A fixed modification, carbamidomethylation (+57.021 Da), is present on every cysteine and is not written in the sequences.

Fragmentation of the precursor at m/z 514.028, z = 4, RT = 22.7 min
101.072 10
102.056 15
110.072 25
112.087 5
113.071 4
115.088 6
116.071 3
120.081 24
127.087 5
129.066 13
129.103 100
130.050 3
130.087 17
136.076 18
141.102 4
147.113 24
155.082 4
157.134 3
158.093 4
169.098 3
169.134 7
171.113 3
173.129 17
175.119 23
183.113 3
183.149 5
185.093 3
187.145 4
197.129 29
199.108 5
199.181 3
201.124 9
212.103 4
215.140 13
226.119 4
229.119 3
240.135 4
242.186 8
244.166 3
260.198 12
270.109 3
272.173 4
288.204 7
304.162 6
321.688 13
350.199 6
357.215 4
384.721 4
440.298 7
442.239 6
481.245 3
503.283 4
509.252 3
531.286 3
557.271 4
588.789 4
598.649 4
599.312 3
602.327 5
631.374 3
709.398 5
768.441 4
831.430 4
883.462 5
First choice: EILKIDGSNTVDHKNEIK
Confidence in the match: strong
Modifications: none
Calculated monoisotopic mass: 2052.0851 Da
Share of listed intensity explained: 45%
Cleavages seen: 7 of 17
Source protein: 5'-3' exoribonuclease 1 (XRN1, Q8IZH2)
Position in protein: 1361-1378
Species: Homo sapiens
Precursor neutral mass: 2052.083 Da
Identified fragments: a1 102.056; imm H 110.072; y1-H2O 129.103; y1-NH3 130.087; y1 147.113; a2 215.140; y2-H2O 242.186; y2 260.198; internal-KID 357.215; y6^2+ 384.721; y7^2+ 442.239; y4 503.283; b16^3+ 598.649; y10^2+ 599.312; y5 631.374; y6 768.441; y7 883.462

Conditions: Organism of origin: Homo sapiens. Protease used: trypsin. Fragmented by HCD.